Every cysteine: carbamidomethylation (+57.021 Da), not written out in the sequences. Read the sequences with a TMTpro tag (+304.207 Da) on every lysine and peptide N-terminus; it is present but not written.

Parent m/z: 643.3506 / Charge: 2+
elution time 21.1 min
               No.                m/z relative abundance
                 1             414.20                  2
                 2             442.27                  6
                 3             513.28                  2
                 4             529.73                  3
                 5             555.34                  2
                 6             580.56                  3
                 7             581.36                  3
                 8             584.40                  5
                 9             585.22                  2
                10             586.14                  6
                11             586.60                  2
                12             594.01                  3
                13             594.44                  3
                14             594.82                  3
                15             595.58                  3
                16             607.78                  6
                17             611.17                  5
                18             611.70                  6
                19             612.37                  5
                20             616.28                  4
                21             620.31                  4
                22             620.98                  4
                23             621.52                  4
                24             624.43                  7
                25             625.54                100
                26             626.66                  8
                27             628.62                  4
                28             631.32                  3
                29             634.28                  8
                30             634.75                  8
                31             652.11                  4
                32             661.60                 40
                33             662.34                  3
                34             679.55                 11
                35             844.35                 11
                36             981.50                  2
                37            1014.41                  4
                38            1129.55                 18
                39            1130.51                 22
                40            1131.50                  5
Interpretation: HAATSNQPR
Confidence in the match: 90%
Modified residues: only the fixed ones
Calculated mass: 1284.6859 Da
Protein match: Monooxygenase (KY5_6676, A0A291QJQ1)
Observed mass: 1284.687 Da
Residues whose order the peaks leave open: T4-Q7, P8-R9
Interpreted peaks:
* 414.20 = a1
* 442.27 = b1
* 513.28 = b2
* 584.40 = b3
* 585.22 = b3+i
* 634.28 = prec-18(2+)
* 844.35 = y8
* 1014.41 = b7

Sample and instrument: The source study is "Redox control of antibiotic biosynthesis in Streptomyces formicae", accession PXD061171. Sampled organism(s): Streptomyces formicae. Sample conditions: material: whole-cell biomass; medium: SFM agar; time: 5 days growth. Digestion was done with trypsin. Acquisition details: instrument Orbitrap Eclipse, fragmentation CID. Fragment tolerance: 0.5 m/z.